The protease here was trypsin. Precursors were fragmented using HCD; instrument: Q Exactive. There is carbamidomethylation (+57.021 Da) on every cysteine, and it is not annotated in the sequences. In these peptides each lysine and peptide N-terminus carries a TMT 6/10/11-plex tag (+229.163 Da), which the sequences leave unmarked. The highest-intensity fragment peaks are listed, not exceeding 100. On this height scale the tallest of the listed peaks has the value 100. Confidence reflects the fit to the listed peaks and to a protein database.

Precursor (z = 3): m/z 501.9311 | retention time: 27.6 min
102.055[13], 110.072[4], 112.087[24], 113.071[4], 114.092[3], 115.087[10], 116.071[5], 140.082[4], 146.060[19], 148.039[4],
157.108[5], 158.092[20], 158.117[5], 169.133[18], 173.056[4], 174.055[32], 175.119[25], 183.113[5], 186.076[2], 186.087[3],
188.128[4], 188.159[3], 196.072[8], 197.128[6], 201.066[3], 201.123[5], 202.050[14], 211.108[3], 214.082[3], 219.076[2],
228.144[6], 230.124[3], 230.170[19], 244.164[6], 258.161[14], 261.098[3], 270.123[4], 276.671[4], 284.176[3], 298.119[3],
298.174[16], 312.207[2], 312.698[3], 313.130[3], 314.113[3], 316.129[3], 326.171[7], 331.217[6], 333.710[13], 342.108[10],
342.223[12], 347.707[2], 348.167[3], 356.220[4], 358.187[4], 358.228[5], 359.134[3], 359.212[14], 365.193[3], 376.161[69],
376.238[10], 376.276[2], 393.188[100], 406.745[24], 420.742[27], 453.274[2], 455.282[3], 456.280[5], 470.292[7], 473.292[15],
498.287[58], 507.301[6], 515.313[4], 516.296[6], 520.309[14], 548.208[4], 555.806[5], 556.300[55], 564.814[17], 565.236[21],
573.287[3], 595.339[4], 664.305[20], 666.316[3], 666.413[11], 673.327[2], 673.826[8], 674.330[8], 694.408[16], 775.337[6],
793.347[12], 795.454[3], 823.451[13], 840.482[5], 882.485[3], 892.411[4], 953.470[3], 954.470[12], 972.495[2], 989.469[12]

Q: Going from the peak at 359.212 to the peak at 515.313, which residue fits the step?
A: The spacing comes out at 156.101. That corresponds to arginine (R), residue mass 156.101.

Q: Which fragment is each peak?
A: 175.119 [y1 +R], 393.188 [y2 +W[+31.9898]], 565.236 [y4 +GD], 664.305 [y5 +V], 793.347 [y6 +E], 892.411 [y7 +V], 989.469 [y8 +P], 573.287 [y9++ +R], 359.212 [b1 +E], 515.313 [b2 +R], 258.161 [b2++], 356.220 [b4++ +PV], 840.482 [b5 +E], 420.742 [b5++], 556.300 [b8++ +VGD], 157.108 [y1-H2O], 158.092 [y1-NH3], 376.161 [y2-NH3], 548.208 [y4-NH3], 775.337 [y6-H2O], 498.287 [b2-NH3], 595.339 [b3-NH3], 298.174 [b3-NH3++], 694.408 [b4-NH3], 347.707 [b4-NH3++], 823.451 [b5-NH3], 331.217 [a1], 169.133 [int. PV-CO], 173.056 [int. GD], 197.128 [int. PV], 326.171 [int. PVE], 102.055 [imm. E], 112.087 [imm. R-NH3], 230.170 [tag ion]

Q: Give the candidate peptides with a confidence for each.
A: {"ERPVEVGDW[+31.9898]R": 0.90}

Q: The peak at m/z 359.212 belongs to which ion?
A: m/z 359.212 is labelled b1, which refers to the first residue (E), charge 1+.

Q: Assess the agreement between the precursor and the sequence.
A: Calc. m/z 501.9300, error +2.3 ppm.

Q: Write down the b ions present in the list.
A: b1, b2, b4, b5 and b8.

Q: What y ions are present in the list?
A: y1, y2, y4, y5, y6, y7, y8 and y9.